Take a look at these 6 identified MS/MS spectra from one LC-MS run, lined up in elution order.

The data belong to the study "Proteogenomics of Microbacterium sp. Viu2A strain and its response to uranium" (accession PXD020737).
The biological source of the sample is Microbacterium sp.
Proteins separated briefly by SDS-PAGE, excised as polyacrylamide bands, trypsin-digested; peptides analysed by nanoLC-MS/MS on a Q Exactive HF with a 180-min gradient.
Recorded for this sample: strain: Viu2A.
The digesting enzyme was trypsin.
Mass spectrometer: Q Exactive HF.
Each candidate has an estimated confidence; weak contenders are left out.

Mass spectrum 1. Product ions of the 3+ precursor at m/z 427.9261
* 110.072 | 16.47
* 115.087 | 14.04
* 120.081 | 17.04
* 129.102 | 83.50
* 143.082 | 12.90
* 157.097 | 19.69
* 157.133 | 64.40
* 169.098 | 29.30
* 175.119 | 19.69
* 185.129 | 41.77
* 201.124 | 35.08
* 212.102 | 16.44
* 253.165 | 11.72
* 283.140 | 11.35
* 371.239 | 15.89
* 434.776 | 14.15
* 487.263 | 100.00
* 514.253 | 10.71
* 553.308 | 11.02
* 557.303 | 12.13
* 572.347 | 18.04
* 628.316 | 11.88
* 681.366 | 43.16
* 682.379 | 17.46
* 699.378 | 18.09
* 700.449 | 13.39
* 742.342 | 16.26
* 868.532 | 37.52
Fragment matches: 175.119 [y1], 572.347 [y5], 700.449 [y6], 868.532 [y8], 434.776 [y8 2+], 185.129 [b2], 157.133 [a2]
Candidates:
- LAASAPAKVQAVR: 90%
Matched intensity: 29%; Bond coverage: 5 of 12

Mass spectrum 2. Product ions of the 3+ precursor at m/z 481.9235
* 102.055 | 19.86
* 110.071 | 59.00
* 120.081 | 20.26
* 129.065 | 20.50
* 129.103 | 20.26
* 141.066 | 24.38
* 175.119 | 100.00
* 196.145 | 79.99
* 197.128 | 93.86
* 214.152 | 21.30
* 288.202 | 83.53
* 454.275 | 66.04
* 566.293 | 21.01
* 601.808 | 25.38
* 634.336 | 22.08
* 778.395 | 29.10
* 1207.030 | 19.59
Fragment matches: 175.119 [y1], 288.202 [y2], 566.293 [y10 2+], 601.808 [y11 2+], 214.152 [a2], 102.055 [imm. E]
Candidates:
- QLAEARTEAGEIR: 90%
Matched intensity: 37%; Bond coverage: 4 of 12

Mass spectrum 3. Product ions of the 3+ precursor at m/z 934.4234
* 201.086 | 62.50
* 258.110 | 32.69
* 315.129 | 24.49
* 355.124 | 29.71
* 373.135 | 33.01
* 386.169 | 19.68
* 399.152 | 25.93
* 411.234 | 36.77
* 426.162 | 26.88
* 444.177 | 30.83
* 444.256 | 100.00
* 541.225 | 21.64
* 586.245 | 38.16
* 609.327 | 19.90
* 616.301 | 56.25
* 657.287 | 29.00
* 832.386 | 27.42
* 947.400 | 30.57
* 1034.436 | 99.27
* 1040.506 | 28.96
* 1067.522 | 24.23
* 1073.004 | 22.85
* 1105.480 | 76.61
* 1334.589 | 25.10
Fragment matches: 444.256 [y4], 616.301 [y6], 832.386 [y8], 947.400 [y9], 1034.436 [y10], 1105.480 [y11], 1334.589 [y14], 1073.004 [y23 2+], 201.086 [b2], 258.110 [b3], 373.135 [b4], 444.177 [b5], 586.245 [b7], 657.287 [b8], 1067.522 [b13], 355.124 [b4-H2O], 426.162 [b5-H2O], 315.129 [int(GDAA)], 411.234 [int(PGKGA)]
Candidates:
- AEGDAAAAPGKGAPTSDGTAASDTDGDTPAR: 90%
Matched intensity: 87%; Bond coverage: 14 of 30; Source protein: Uncharacterized protein (F6W70_05170, A0A4Y4B831); Protein positions: 70-100

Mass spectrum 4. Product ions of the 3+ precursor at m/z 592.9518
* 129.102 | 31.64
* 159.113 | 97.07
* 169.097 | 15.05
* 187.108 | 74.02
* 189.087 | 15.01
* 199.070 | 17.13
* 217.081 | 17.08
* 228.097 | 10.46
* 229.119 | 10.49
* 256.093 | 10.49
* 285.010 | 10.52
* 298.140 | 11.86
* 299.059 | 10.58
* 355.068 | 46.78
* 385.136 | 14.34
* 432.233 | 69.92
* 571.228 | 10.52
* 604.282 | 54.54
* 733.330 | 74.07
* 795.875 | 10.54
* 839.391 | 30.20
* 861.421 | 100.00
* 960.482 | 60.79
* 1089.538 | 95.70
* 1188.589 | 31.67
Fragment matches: 432.233 [y3], 604.282 [y5], 733.330 [y6], 861.421 [y7], 960.482 [y8], 1089.538 [y9], 1188.589 [y10], 795.875 [y14 2+], 839.391 [y15 2+], 187.108 [b2], 169.097 [b2-H2O], 298.140 [b3-H2O], 571.228 [b6-H2O], 159.113 [a2], 189.087 [int(SE-CO)], 199.070 [int(SE-H2O)], 217.081 [int(SE)], 229.119 [int(VE)]
Candidates:
- VSEDGTVEVKEGDAWR: 99%
Matched intensity: 86%; Bond coverage: 9 of 15

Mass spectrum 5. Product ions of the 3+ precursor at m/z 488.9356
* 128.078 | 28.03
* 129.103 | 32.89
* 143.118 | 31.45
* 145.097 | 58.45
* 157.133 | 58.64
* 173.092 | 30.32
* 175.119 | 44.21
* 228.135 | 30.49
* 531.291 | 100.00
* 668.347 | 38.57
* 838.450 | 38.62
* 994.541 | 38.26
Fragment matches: 175.119 [y1], 531.291 [y5], 668.347 [y6], 838.450 [y8], 994.541 [y10], 173.092 [b2], 145.097 [a2], 228.135 [int(GLG)]
Candidates:
- ATGAGLGVAVHAIGDR: 90%
Matched intensity: 72%; Bond coverage: 6 of 15

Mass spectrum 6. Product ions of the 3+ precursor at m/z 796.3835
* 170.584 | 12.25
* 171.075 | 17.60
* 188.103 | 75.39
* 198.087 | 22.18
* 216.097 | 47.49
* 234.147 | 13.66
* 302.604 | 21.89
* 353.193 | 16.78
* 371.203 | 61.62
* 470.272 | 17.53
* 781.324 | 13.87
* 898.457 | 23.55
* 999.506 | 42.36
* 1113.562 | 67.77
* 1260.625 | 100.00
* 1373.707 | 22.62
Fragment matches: 234.147 [y2], 371.203 [y3], 470.272 [y4], 898.457 [y8], 999.506 [y9], 1113.562 [y10], 1260.625 [y11], 1373.707 [y12], 216.097 [b2], 353.193 [y3-H2O], 198.087 [b2-H2O], 188.103 [a2]
Candidates:
- NTYGTGC(+57.02)FLIFNTGEEIVHSK: 90%
Matched intensity: 89%; Bond coverage: 9 of 20; Source protein: Glycerol kinase GlpK (glpK, A0ACD4B1M4); Protein positions: 264-284